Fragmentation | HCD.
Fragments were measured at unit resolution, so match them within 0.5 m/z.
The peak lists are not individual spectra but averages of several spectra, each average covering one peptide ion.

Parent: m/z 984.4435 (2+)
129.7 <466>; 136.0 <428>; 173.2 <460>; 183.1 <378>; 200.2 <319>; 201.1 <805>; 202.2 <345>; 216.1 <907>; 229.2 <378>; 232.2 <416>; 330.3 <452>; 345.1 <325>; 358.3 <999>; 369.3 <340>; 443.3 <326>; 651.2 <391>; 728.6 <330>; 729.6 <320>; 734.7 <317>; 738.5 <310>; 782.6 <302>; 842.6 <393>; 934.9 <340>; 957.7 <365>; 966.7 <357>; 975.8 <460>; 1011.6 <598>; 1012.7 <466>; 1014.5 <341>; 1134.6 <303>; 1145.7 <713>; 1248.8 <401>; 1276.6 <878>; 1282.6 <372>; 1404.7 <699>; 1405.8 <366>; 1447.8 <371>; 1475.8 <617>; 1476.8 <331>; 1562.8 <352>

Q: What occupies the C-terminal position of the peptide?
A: Valine [V].

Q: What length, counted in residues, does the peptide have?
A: A total of 18 residues.

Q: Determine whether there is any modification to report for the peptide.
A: No modification to report.

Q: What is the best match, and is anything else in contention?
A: DISEQIRDGMMQASSSNV
Probability: 99%

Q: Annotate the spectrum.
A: 201.1 is a2 | 229.2 is b2 | 232.2 is y2 | 738.5 is b13 2+ | 842.6 is b7 | 975.8 is precursor-H2O 2+ | 1011.6 is y10 | 1012.7 is y10 isotope | 1014.5 is b9 | 1145.7 is b10 | 1276.6 is b11 | 1282.6 is y12 | 1404.7 is b12 | 1405.8 is b12 isotope | 1475.8 is b13 | 1476.8 is b13 isotope | 1562.8 is b14

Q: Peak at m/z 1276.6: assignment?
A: m/z 1276.6 is labelled b11, which refers to the first 11 residues (DISEQIRDGMM), charge 1+.

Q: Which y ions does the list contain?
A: y2, y10 and y12.

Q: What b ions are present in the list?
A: b2, b7, b9, b10, b11, b12, b13 and b14.